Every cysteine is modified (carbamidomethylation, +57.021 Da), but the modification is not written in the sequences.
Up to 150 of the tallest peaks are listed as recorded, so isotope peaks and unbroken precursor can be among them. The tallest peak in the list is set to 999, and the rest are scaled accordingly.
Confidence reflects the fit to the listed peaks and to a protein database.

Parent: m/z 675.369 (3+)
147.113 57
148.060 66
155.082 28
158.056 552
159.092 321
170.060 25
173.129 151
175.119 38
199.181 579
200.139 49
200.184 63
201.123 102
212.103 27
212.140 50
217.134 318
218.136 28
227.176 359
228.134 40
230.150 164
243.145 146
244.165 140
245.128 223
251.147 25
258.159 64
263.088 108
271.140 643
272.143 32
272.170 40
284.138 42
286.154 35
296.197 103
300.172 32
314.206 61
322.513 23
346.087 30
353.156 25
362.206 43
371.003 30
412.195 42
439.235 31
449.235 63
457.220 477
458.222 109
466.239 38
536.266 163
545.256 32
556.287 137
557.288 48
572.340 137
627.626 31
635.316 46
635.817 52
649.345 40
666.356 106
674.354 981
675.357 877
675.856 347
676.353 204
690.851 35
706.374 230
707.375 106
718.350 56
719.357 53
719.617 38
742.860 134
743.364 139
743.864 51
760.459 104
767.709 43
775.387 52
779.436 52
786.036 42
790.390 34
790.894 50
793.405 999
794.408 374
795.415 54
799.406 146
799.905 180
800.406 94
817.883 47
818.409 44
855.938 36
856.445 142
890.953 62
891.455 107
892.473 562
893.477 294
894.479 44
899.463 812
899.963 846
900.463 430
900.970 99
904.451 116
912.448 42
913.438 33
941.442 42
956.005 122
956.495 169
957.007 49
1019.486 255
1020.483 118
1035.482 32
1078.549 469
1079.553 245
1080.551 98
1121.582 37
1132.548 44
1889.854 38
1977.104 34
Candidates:
1. ILSILSQHIN(+0.98)SNMPQSLK: 55%
2. ILSILSQHINSN(+0.98)MPQSLK: 45%
Neutral mass: 2023.085 Da
Explained peaks for the first candidate:
147.113: y1
199.181: a2
200.184: a2+i
227.176: b2
296.197: b3-18
314.206: b3
353.156: int(SQH)
466.239: int(LSQH)
572.340: y5
635.316: y11^2
635.817: y11^2+i
742.860: y13^2
743.364: y13^2+i
743.864: y13^2+2i
790.390: y14-18^2
790.894: y14-17^2
799.406: y14^2
799.905: y14^2+i
800.406: y14^2+2i
855.938: y15^2
890.953: y16-17^2
891.455: y16-17^2+i
899.463: y16^2
899.963: y16^2+i
900.463: y16^2+2i
900.970: y16^2+3i
904.451: y8
956.005: y17^2
1019.486: y9
1020.483: y9+i

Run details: Derived from Homo sapiens. The sample: strain: U2OS; treatment: hydroxyurea; time: 2 h; extract: His10-SUMO-2 conjugate purification (denaturing). The proteins underwent trypsin digestion. Which fragmentation method? HCD.